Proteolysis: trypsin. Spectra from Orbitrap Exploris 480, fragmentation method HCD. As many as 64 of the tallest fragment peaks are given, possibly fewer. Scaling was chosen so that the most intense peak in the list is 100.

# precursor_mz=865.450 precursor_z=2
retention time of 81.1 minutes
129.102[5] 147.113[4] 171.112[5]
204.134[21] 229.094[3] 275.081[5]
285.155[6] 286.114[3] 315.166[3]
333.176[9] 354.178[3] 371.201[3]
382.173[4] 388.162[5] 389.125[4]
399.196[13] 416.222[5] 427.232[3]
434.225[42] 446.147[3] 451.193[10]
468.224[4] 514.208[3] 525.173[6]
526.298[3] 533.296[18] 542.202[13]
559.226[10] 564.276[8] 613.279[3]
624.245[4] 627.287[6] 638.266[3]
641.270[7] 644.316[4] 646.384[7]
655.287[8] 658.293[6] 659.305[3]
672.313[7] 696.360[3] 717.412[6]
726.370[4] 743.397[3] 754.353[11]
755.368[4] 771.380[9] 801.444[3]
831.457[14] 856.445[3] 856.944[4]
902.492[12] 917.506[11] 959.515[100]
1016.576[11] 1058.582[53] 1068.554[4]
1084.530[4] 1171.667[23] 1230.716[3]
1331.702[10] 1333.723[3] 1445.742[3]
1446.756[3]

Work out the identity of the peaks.
y1-H2O	129.102
y1	147.113
b2	171.112
y2	204.134
internal NN	229.094
internal NC[Carbamidomethyl]	275.081
b3	285.155
internal GNN	286.114
y3-H2O	315.166
y3	333.176
a4	371.201
b4-NH3	382.173
internal NC[Carbamidomethyl]L	388.162
internal NNC[Carbamidomethyl]	389.125
b4	399.196
y4	434.225
internal GNNC[Carbamidomethyl]	446.147
y5	533.296
b5-NH3	542.202
b5	559.226
a6	644.316
b6-NH3	655.287
b6	672.313
y7	717.412
b7-NH3	754.353
b7	771.380
y8	831.457
precursor-H2O++	856.445
precursor-H2O++ 13C	856.944
y9	902.492
y10	959.515
y11	1058.582
b11	1084.530
y12	1171.667
y13	1331.702
y14	1445.742
y14 13C	1446.756

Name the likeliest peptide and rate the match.
IGNNC[Carbamidomethyl]LVGANALVTEGK
Estimated probability: 0.99

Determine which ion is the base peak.
m/z 959.515 is assigned as y10, that is, the last 10 residues (GANALVTEGK), charge 1+.

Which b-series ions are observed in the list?
b2, b3, b4, b5, b6, b7 and b11.